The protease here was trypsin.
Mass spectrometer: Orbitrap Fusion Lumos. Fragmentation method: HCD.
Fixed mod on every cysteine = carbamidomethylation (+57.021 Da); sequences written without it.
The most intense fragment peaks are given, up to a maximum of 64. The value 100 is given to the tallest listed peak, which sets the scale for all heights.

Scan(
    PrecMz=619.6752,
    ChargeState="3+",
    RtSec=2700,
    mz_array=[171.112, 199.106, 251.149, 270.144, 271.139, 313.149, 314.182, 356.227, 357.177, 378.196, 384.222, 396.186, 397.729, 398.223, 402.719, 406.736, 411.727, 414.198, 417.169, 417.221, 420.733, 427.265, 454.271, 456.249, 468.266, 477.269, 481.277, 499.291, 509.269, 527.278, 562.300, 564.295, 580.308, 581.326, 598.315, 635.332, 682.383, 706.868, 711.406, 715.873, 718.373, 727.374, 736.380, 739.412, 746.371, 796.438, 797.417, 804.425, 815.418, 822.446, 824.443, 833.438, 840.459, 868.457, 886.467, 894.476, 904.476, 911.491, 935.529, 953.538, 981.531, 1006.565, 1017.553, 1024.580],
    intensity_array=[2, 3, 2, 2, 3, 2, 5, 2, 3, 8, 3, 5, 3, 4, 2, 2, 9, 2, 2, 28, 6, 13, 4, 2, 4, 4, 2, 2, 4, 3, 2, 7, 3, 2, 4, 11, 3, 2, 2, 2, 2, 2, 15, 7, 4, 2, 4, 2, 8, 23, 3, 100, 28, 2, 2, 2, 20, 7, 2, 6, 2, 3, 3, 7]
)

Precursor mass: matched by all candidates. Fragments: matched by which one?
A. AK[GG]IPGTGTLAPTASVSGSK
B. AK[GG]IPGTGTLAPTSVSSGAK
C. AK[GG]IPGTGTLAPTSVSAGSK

A, AK[GG]IPGTGTLAPTASVSGSK.

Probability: 99%
Ions assigned: 171.11 is int. PT-CO, 199.11 is int. PT, 270.14 is int. APT, 313.15 is int. PGTG, 314.18 is b2, 356.23 is int. K[GG]I, 357.18 is int. PTAS, 378.20 is y4, 411.73 is b8-H2O^2+, 414.20 is int. PGTGT, 417.22 is y9^2+, 420.73 is b8^2+, 427.27 is b3, 468.27 is b9-H2O^2+, 477.27 is y5, 527.28 is int. PGTGTL, 564.30 is y6, 635.33 is y7, 682.38 is b6, 706.87 is y16-H2O^2+, 715.87 is y16^2+, 718.37 is y8-H2O, 736.38 is y8, 739.41 is b7, 815.42 is y9-H2O, 822.45 is b8-H2O, 833.44 is y9, 840.46 is b8, 886.47 is y10-H2O, 904.48 is y10, 935.53 is b9-H2O, 953.54 is b9, 1006.57 is b10-H2O, 1017.55 is y11, 1024.58 is b10